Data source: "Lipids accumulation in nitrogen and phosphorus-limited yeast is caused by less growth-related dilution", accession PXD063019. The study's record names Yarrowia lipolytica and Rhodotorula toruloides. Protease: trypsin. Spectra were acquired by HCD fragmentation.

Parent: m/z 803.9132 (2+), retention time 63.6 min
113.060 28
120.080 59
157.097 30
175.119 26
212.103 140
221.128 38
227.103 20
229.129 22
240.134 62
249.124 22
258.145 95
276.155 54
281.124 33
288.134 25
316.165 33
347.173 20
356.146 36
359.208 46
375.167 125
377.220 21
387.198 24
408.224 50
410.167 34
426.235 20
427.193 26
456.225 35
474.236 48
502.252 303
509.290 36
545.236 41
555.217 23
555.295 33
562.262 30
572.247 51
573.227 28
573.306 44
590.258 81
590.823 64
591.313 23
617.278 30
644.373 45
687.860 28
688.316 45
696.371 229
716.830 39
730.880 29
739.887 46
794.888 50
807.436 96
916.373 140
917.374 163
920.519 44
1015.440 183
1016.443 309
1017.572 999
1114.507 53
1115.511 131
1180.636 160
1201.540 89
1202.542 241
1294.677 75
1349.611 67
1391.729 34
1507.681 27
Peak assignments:
* 175.119 = y1 +R
* 644.373 = y5
* 807.436 = y6 +Y
* 920.519 = y7 +I
* 1017.572 = y8 +P
* 509.290 = y8 2+
* 1180.636 = y9 +Y
* 590.823 = y9 2+
* 1294.677 = y10 +N
* 1391.729 = y11 +P
* 696.371 = y11 2+
* 739.887 = y12 2+ +S
* 427.193 = b5
* 590.258 = b6 +Y
* 687.860 = y11-NH3 2+
* 730.880 = y12-H2O 2+
* 410.167 = b5-NH3
* 572.247 = b6-H2O
* 573.227 = b6-NH3
* 1202.542 = b11-H2O
* 562.262 = a6
* 212.103 = PN internal
* 375.167 = PNY internal
Suggested sequence: AGSPNYPIYQEVLR
Reliability: 99%
Could also be: none in contention
PTMs: none
Theoretical neutral mass: 1605.8151 Da
Cleavages seen: 9 of 13
Residues the ladder does not order: A1-G2, Q10-L13
Apparently also in the isolation window: VGTFSVVC[+125.0477]ADPEEK, 2+, precursor 803.38. Ions: b2 157.097, b3 258.145, y2 276.155, y4 502.252, b6 591.313, y5 617.278, y6 688.316, y7 916.373, y8 1015.440, y9 1114.507, y10 1201.540